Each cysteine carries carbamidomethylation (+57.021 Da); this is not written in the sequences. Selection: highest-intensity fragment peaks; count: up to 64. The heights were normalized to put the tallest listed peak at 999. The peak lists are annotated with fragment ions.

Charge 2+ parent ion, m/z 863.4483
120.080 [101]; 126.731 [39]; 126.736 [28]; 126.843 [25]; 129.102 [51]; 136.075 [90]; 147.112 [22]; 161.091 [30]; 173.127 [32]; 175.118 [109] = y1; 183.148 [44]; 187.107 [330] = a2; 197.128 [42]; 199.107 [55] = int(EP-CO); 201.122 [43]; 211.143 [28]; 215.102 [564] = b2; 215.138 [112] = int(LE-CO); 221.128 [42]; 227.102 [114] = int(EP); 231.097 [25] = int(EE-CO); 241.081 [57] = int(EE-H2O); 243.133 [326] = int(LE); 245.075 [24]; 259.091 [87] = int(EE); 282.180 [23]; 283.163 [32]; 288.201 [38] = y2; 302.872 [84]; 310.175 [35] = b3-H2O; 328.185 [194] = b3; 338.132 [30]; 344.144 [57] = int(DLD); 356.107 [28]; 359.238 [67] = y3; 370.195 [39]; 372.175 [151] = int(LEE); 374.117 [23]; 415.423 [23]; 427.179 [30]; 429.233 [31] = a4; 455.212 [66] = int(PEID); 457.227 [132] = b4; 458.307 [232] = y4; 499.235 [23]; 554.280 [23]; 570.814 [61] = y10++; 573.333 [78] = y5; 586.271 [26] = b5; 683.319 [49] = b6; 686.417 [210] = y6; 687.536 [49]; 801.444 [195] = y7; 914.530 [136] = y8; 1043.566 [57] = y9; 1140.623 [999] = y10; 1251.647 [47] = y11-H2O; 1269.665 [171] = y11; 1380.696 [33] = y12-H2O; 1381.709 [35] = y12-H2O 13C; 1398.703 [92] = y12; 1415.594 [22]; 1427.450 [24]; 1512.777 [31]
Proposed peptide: DVLEEPEIDLDVALR
Chance of being right: 99%
Calculated mass: 1724.8832 Da | Precursor error: -0.7 ppm | Intensity explained: 82% | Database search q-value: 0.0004 | Source protein: Titin (Ttn, A2ASS6) | Protein's organism: Mus musculus | Residues the ladder does not order: D1-V2

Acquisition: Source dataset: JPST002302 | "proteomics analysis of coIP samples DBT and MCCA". Sample source (organism): Mus musculus. The protease used was trypsin. MS/MS on Q Exactive, fragmentation by HCD.